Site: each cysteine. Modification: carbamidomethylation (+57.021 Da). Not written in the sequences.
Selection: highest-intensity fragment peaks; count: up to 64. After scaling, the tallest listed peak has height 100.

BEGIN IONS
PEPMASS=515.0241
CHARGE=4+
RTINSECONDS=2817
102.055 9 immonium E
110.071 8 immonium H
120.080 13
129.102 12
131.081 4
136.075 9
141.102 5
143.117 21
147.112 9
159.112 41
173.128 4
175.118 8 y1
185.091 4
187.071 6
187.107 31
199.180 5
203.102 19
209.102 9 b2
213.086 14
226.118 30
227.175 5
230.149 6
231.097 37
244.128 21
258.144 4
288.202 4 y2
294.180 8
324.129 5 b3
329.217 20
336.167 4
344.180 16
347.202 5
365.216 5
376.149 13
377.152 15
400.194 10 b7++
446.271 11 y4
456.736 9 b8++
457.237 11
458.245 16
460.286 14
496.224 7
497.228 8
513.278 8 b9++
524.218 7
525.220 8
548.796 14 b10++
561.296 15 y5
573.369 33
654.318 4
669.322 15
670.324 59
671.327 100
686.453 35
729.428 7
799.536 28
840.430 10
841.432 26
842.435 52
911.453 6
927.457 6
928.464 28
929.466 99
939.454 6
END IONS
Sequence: AHDPQLHLLAIGTEDGTLR
Probability correct: 90%
Modifications: none | Precursor mass error: -1.4 ppm | Cleavages seen: 10 of 18 | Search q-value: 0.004 | Precursor neutral mass: 2056.067 Da | Order not fixed by the main ion series: A1-H2, P4-H7, I11-E14, G16-T17

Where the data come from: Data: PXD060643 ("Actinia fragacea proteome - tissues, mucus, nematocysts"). This one is from Actinia fragacea. Experimental condition: extract: SDT buffer protein extract, trypsin digest. Digested with trypsin. Spectrometer: Q Exactive HF.